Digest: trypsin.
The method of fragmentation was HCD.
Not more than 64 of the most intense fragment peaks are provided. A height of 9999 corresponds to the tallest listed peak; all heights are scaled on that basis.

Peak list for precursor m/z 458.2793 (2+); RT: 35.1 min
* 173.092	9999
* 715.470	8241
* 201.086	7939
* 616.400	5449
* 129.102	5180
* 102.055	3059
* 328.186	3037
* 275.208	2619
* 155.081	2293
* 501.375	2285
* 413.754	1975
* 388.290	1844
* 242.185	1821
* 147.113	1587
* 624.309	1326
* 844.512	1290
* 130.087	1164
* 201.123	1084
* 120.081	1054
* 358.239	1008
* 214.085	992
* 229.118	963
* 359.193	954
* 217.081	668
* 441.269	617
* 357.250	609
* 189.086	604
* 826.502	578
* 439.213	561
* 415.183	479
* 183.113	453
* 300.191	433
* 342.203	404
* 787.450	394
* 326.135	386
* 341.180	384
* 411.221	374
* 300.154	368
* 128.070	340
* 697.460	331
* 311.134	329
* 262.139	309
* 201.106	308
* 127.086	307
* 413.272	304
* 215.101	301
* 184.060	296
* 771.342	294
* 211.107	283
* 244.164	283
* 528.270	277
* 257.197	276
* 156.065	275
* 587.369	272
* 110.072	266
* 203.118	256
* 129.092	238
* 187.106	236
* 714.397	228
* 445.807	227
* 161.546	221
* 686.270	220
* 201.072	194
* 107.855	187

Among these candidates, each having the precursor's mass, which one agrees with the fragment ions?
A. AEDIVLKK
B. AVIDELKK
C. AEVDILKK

C - AEVDILKK.

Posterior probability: 0.99
Peak labels: y1 (147.11) | y2 (275.21) | y3 (388.29) | y4 (501.38) | y5 (616.40) | y6 (715.47) | y6²⁺ (358.24) | y7 (844.51) | b2 (201.09) | b3 (300.15) | b4 (415.18) | b5 (528.27) | y1-H2O (129.10) | y1-NH3 (130.09) | y2-H2O (257.20) | y5-NH3²⁺ (300.19) | y6-H2O (697.46) | y7-H2O (826.50) | y7-H2O²⁺ (413.75) | a2 (173.09) | internal-VD-CO (187.11) | internal-EV-CO (201.12) | internal-EV-H2O (211.11) | internal-VD (215.10) | internal-EV (229.12) | internal-LK (242.19) | internal-VDI (328.19) | internal-DIL (342.20) | internal-VDIL (441.27) | imm(E) (102.06)